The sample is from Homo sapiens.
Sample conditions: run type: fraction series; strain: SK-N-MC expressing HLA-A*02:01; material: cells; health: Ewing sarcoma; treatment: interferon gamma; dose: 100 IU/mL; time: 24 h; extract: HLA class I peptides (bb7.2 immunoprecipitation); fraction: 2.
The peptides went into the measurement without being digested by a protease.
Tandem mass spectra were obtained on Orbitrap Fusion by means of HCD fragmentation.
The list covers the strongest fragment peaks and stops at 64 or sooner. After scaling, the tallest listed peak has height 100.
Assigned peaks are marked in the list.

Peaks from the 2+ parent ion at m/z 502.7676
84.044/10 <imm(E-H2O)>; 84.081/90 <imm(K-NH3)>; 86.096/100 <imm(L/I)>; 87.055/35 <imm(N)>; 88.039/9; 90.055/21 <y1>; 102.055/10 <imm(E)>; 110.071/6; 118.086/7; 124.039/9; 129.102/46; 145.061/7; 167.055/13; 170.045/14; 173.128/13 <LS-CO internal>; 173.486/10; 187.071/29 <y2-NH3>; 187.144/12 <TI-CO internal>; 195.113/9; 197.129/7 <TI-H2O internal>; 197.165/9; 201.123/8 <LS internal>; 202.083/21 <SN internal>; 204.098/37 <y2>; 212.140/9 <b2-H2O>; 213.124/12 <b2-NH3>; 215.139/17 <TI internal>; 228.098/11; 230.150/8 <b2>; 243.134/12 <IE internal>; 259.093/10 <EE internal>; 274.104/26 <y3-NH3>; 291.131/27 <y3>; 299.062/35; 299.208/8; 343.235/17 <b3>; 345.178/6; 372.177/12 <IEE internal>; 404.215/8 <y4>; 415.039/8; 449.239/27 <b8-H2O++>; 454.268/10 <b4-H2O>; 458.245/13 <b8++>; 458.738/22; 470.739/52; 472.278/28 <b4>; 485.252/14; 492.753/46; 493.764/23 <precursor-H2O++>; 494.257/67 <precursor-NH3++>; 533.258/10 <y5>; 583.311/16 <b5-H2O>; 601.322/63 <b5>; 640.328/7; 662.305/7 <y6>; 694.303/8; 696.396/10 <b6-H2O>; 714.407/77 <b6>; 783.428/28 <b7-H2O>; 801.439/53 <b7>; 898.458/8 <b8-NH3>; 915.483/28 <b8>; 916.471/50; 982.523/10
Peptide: KTIEELSNA (high)
PTMs: none | Elemental formula: C42H73N11O17 | Precursor mass error: +2.0 ppm | Bonds covered: 7 of 8 | Source protein: Thyroid receptor-interacting protein 11 (TRIP11, Q15643) | Protein positions: 741-749 | Species: Homo sapiens